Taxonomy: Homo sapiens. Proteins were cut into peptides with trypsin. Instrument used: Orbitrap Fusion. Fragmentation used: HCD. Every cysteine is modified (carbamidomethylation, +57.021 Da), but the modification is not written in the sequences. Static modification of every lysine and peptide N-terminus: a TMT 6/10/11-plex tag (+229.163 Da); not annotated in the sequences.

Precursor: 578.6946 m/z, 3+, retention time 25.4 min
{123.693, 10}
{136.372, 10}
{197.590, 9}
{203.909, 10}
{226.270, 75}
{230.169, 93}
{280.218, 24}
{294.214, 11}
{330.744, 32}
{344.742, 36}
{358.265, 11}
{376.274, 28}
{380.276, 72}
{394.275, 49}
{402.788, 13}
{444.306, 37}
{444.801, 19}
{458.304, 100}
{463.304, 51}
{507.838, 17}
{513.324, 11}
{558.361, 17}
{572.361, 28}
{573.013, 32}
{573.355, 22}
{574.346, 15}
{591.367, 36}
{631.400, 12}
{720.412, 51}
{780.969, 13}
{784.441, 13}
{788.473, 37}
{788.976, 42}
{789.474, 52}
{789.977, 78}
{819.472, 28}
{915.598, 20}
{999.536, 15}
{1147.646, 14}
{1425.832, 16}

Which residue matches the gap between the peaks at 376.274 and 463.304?
The match is serine (S): gap 87.030, residue mass 87.032.

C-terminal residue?
Lysine, written K.

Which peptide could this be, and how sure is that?
* KTVQVEQSK (confidence 99%)

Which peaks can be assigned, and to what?
tag ion 230.169 | b1^2 294.214 | b2^2 344.742 | y1-H2O 358.265 | y1 376.274 | b3^2 394.275 | b4^2 458.304 | y2 463.304 | b5^2 507.838 | b6^2 572.361 | precursor-NH3^3 573.013 | y3-H2O 573.355 | y3-NH3 574.346 | y3 591.367 | y4 720.412 | y5 819.472 | b4 915.598 | y8 1147.646

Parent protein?
Septin-7 (SEPTIN7, Q16181), residues 89 to 97.

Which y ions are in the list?
y1, y2, y3, y4, y5 and y8.

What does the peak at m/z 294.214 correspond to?
The identity of the m/z 294.214 peak is b1^2: the first residue (K), charge 2+.

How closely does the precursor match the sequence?
The computed m/z is 578.6958; the error is therefore -2.1 ppm.